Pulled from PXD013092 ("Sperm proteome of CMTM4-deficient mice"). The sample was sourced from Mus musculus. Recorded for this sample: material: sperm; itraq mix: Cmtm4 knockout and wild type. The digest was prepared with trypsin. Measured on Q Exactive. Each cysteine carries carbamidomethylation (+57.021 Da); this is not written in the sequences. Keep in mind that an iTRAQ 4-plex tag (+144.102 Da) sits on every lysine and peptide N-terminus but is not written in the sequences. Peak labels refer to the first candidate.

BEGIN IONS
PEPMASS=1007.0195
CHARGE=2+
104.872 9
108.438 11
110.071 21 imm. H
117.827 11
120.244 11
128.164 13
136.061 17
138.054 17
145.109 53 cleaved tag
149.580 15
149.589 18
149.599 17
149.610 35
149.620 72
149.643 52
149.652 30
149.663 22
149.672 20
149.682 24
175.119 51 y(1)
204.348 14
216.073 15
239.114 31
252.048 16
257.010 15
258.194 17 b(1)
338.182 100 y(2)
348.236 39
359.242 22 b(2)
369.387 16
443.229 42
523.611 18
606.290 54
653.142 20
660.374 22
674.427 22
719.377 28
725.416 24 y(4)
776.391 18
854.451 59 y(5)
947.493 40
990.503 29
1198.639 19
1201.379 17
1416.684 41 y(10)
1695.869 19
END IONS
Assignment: ITHTGQVYDEKDYR
Probability: 0.99
PTMs: only the fixed ones; Molecular formula: C83[13C]6H137N23[15N]2O28; Calculated monoisotopic mass: 2012.0207 Da; Explained intensity: 30%; Bond coverage: 7 of 13; Protein match: NADH dehydrogenase [ubiquinone] iron-sulfur protein 6, mitochondrial (Ndufs6, P52503); Organism: Mus musculus; Residues the ladder does not order: H3-T4, G5-D9, K11-D12